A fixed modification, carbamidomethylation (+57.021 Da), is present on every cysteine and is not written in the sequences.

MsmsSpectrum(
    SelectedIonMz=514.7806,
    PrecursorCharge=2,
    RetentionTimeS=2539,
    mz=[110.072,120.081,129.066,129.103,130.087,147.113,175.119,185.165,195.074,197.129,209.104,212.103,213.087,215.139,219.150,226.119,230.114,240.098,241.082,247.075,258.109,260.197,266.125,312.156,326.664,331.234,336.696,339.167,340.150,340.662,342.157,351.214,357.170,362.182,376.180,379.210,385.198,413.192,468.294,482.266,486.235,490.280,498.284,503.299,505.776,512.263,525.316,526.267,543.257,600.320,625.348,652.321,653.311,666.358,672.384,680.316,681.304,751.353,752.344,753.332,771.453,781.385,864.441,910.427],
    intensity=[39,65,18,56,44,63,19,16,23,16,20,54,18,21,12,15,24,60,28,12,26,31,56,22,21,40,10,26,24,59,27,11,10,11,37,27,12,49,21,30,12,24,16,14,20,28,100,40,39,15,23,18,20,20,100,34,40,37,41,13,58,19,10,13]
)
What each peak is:
- imm H, 110.072
- imm F, 120.081
- y1-H2O, 129.103
- y1-NH3, 130.087
- y1, 147.113
- int(HA), 209.104
- a2, 230.114
- b2-H2O, 240.098
- b2-NH3, 241.082
- b2, 258.109
- y2, 260.197
- int(GHA), 266.125
- y3, 331.234
- y6++, 336.696
- b3-H2O, 339.167
- b3-NH3, 340.150
- b6-H2O++, 340.662
- int(FGH), 342.157
- b7-H2O++, 376.180
- int(GHAI), 379.210
- int(FGHA), 413.192
- y4, 468.294
- b4-H2O, 486.235
- parent-H2O++, 505.776
- y5, 525.316
- b5-H2O, 543.257
- y6, 672.384
- b6-H2O, 680.316
- b6-NH3, 681.304
- b7-H2O, 751.353
- b7-NH3, 752.344
- y7, 771.453
- b8-H2O, 864.441
Potential peptides:
- QEVFGHAIK (confidence 99%)
Mods: none; Formula: C47H73N13O13; Theoretical neutral mass: 1027.5451 Da; Error: +1.5 ppm; Matched intensity: 69%; Protein match: Arginine--tRNA ligase, cytoplasmic (RARS1, P54136); Protein positions: 81-89

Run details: Organism(s): Homo sapiens. MS2 fragmentation method: HCD.